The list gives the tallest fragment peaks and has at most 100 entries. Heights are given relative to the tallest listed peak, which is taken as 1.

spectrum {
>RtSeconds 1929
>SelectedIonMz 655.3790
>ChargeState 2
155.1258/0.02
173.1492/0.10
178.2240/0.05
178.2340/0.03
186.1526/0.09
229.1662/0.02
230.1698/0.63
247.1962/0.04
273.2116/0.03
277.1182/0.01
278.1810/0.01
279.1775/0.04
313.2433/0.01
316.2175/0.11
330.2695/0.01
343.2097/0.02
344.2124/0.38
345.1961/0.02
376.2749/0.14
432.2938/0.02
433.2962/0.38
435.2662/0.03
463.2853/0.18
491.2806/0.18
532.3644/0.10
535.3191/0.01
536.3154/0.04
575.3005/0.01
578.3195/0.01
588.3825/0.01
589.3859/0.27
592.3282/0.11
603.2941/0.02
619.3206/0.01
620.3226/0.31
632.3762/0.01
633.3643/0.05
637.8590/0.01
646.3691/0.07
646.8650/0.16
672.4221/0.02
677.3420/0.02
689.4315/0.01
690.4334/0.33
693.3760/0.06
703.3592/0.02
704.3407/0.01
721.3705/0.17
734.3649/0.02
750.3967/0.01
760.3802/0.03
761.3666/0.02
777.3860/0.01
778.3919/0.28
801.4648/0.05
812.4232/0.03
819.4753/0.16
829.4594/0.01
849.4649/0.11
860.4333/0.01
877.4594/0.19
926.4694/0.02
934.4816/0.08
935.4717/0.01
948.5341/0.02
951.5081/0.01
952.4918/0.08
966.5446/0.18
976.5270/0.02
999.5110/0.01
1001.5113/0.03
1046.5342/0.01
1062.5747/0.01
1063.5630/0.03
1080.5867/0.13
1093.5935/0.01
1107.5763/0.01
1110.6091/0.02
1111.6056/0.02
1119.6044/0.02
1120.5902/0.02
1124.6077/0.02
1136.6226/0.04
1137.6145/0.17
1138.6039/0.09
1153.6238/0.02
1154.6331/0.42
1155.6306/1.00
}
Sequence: (+229.16)-NFETGVGK(+229.16) (firm, 99%)
Formula: C53[13C]8H98N12[15N]2O17; Monoisotopic mass: 1308.7443 Da; Precursor error: -0.7 ppm; Share of listed intensity explained: 61%; Bonds covered: 7 of 7; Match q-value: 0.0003; Protein's organism: Rattus norvegicus
Explained peaks:
mz,ion
376.2749,y1
433.2962,y2
532.3644,y3
589.3859,y4
690.4334,y5
819.4753,y6
966.5446,y7
344.2124,b1
491.2806,b2
620.3226,b3
721.3705,b4
778.3919,b5
877.4594,b6
934.4816,b7
672.4221,y5-H2O
801.4648,y6-H2O
948.5341,y7-H2O
603.2941,b3-NH3
703.3592,b4-H2O
704.3407,b4-NH3
760.3802,b5-H2O
761.3666,b5-NH3
860.4333,b6-NH3
316.2175,a1
463.2853,a2
592.3282,a3
693.3760,a4
750.3967,a5
849.4649,a6
646.3691,parent-H2O(2+)
646.8650,parent-NH3(2+)
277.1182,internal FE
230.1698,tag ion

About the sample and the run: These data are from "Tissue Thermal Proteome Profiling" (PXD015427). Sample: Rattus norvegicus. Proteolysis was carried out with trypsin. Data were collected with HCD fragmentation on Q Exactive.